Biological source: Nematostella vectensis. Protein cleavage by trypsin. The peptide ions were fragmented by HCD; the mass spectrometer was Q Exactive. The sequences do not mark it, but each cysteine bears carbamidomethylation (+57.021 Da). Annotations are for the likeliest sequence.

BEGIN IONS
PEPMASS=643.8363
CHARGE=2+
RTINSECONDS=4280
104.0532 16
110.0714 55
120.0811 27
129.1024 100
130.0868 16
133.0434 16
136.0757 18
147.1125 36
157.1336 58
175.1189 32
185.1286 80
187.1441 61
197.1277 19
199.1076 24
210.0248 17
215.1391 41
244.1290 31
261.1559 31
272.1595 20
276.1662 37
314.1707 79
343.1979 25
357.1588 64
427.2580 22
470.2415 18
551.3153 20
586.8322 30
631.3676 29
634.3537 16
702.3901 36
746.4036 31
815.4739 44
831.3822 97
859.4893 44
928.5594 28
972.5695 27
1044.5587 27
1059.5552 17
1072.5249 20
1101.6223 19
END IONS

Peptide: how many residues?
The peptide has 12 residues.

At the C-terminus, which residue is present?
Arginine (R).

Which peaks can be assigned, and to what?
| m/z | ion |
|---|---|
| 175.1189 | y1 +R |
| 276.1662 | y2 +T |
| 831.3822 | y7 |
| 1072.5249 | y10 +GAL |
| 215.1391 | b2 +TL |
| 272.1595 | b3 +G |
| 343.1979 | b4 +A |
| 197.1277 | b2-H2O |
| 187.1441 | a2 |

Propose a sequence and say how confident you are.
TLGALPVDEDTR
P(correct): 99%
Next best: none

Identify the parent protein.
SCP domain-containing protein (NEMVEDRAFT_v1g233975, A7RH92), residues 203 to 214.

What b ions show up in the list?
b2, b3 and b4.